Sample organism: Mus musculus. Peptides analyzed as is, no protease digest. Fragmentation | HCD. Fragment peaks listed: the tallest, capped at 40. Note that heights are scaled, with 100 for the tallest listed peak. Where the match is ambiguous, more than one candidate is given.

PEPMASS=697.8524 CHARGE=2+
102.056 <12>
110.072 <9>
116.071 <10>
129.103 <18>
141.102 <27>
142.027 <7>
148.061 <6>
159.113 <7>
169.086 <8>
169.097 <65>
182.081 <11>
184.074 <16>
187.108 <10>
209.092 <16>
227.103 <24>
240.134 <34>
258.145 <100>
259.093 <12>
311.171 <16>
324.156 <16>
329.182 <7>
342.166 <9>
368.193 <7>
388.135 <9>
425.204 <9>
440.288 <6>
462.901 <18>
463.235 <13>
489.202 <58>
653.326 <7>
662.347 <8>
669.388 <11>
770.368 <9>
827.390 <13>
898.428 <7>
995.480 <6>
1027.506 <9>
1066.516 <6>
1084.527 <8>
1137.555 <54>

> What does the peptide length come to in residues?
Peptide length = 16 residues.

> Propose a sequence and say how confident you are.
PAAAGPEAKSDAAPAA, 99%

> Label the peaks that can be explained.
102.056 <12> imm(E)
110.072 <9> unknown
116.071 <10> unknown
129.103 <18> unknown
141.102 <27> a2
142.027 <7> unknown
148.061 <6> unknown
159.113 <7> unknown
169.086 <8> unknown
169.097 <65> b2
182.081 <11> unknown
184.074 <16> unknown
187.108 <10> unknown
209.092 <16> internal-PE-H2O
227.103 <24> internal-PE
240.134 <34> b3
258.145 <100> y3
259.093 <12> unknown
311.171 <16> b4
324.156 <16> unknown
329.182 <7> y4
342.166 <9> unknown
368.193 <7> b5
388.135 <9> unknown
425.204 <9> unknown
440.288 <6> unknown
462.901 <18> unknown
463.235 <13> unknown
489.202 <58> unknown
653.326 <7> b15^2
662.347 <8> unknown
669.388 <11> unknown
770.368 <9> unknown
827.390 <13> unknown
898.428 <7> unknown
995.480 <6> b11
1027.506 <9> y11
1066.516 <6> b12
1084.527 <8> y12
1137.555 <54> b13

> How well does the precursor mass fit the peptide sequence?
The theoretical m/z is 697.8492, which gives an error of +4.6 ppm.

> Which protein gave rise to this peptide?
Brain acid soluble protein 1 (Basp1, Q91XV3), residues 151 to 166.

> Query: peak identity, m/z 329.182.
The signal at m/z 329.182 corresponds to y4, namely the last 4 residues (APAA), charge 1+.

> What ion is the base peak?
The peak at m/z 258.145 comes from y3, that is, the last 3 residues (PAA), charge 1+.